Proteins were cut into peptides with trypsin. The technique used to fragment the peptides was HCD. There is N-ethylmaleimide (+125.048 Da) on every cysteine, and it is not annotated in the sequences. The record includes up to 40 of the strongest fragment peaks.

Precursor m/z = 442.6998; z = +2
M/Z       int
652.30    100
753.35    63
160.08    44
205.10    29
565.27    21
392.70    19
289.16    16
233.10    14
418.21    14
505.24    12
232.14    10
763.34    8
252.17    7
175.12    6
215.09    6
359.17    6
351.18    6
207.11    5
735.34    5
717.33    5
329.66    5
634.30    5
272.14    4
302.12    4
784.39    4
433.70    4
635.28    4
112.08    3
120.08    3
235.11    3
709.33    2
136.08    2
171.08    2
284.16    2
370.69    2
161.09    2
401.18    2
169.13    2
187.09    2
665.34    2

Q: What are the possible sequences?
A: MTSFENR
Confidence: very high, 99%
Alternatives: nothing close

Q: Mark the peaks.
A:
y1: 175.12
y2: 289.16
y3: 418.21
y4: 565.27
y5: 652.30
y6: 753.35
b2: 233.10
y2-NH3: 272.14
y3-NH3: 401.18
y5-H2O: 634.30
y5-NH3: 635.28
y6-H2O: 735.34
b2-H2O: 215.09
b3-H2O: 302.12
a2: 205.10
precursor-H2O^2+: 433.70
int SF-CO: 207.11
int SF: 235.11
imm(F): 120.08

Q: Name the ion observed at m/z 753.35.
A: You are looking at y6 at m/z 753.35, which corresponds to the last 6 residues (TSFENR), charge 1+.